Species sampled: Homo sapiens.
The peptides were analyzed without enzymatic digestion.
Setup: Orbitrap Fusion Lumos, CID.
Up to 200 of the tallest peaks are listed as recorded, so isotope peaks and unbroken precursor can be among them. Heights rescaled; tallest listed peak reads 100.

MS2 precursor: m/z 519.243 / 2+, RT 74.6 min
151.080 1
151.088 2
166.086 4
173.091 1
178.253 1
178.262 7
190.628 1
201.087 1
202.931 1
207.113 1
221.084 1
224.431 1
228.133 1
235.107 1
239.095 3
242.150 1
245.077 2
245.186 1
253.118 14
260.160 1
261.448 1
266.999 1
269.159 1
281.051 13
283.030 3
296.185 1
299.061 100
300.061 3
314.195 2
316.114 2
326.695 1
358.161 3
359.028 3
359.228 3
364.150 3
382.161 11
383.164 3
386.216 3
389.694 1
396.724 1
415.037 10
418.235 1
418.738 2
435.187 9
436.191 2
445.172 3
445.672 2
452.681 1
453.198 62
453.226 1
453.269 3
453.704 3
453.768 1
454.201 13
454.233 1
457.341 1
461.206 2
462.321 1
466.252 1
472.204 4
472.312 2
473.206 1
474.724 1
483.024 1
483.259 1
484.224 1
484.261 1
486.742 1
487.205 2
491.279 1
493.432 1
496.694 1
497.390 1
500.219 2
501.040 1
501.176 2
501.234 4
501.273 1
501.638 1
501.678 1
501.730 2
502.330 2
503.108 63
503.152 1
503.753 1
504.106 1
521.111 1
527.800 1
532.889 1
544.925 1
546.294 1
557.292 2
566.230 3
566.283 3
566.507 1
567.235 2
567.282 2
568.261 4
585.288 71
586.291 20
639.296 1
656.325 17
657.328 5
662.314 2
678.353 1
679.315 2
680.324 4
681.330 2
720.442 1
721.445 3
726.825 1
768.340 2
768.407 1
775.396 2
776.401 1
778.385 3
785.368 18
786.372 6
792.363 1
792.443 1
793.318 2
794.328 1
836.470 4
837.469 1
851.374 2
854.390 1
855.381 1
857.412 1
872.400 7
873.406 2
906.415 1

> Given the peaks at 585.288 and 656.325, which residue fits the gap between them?
A residue mass of 71.037, that of alanine (A), matches the observed gap of 71.037.

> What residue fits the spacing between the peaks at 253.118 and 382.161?
Delta = 129.043; match: glutamate (E) (residue mass 129.043).

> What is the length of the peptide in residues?
Length: 9 residues.

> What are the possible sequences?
{"DEINIAESF": "99%"}

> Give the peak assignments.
[(166.09, "y1"), (173.09, "AE-CO internal"), (201.09, "AE internal"), (228.13, "IN internal"), (235.11, "y2-H2O"), (245.08, "b2"), (253.12, "y2"), (358.16, "b3"), (364.15, "y3-H2O"), (382.16, "y3"), (383.16, "y3 iso1"), (435.19, "y4-H2O"), (436.19, "y4-H2O iso1"), (453.20, "y4"), (472.20, "b4"), (473.21, "b4 iso1"), (557.29, "a5"), (566.28, "y5"), (567.28, "y5 iso1"), (568.26, "b5-NH3"), (585.29, "b5"), (586.29, "b5 iso1"), (639.30, "b6-NH3"), (656.33, "b6"), (657.33, "b6 iso1"), (662.31, "y6-H2O"), (680.32, "y6"), (681.33, "y6 iso1"), (768.34, "b7-NH3"), (775.40, "y7-H2O"), (776.40, "y7-H2O iso1"), (785.37, "b7"), (786.37, "b7 iso1"), (854.39, "b8-H2O"), (855.38, "b8-NH3"), (872.40, "b8"), (873.41, "b8 iso1")]

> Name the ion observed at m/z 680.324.
The ion observed at m/z 680.324 is y6. It represents the last 6 residues (NIAESF), charge 1+.

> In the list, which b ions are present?
b2, b3, b4, b5, b6, b7 and b8.

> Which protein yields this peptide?
Oligophrenin-1 (OPHN1, O60890), residues 79 to 87.

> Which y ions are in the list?
y1, y2, y3, y4, y5 and y6.